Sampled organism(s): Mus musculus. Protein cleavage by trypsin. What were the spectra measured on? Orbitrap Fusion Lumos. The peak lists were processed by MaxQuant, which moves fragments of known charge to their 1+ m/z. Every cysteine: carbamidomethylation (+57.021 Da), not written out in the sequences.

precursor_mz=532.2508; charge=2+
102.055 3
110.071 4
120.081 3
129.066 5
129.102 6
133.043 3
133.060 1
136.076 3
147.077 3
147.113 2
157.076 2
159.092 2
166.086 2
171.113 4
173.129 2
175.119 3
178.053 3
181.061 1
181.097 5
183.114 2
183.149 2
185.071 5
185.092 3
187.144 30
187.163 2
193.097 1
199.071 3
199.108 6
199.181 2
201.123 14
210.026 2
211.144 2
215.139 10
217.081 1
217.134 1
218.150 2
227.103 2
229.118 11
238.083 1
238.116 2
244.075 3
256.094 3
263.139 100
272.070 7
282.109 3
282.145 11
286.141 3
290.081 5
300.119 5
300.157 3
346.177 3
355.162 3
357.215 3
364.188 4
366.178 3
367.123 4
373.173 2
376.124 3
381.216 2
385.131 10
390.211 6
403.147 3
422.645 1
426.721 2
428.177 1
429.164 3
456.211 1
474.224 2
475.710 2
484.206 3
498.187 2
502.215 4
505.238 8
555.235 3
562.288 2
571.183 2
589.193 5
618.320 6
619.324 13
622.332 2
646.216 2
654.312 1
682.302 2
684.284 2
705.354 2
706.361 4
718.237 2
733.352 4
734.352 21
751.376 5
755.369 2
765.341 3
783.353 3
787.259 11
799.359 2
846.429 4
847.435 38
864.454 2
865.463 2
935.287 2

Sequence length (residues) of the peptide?
The peptide has 10 residues.

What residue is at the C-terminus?
The residue is phenylalanine (F).

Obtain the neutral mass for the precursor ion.
(m/z − 1.00728) × 2 = 1062.487 Da.

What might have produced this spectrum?
VEGSEPTTPF, probability 0.99

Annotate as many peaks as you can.
166.086 y(1), 263.139 y(2), 364.188 y(3), 562.288 y(5), 229.118 b(2), 286.141 b(3), 373.173 b(4), 502.215 b(5), 346.177 y(3)-H2O, 355.162 b(4)-H2O, 484.206 b(5)-H2O, 682.302 b(7)-H2O, 783.353 b(8)-H2O, 201.123 a(2), 474.224 a(5), 282.145 int PTT-H2O, 300.157 int PTT, 403.147 int EGSE, 102.055 imm(E), 120.081 imm(F)

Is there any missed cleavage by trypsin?
Missed cleavages: none.

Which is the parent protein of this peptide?
Nucleolin (Ncl, P09405), residues 300 to 309.

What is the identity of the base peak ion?
At m/z 263.139 the ion is y(2), which denotes the last 2 residues (PF), charge 1+.

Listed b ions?
b2, b3, b4 and b5.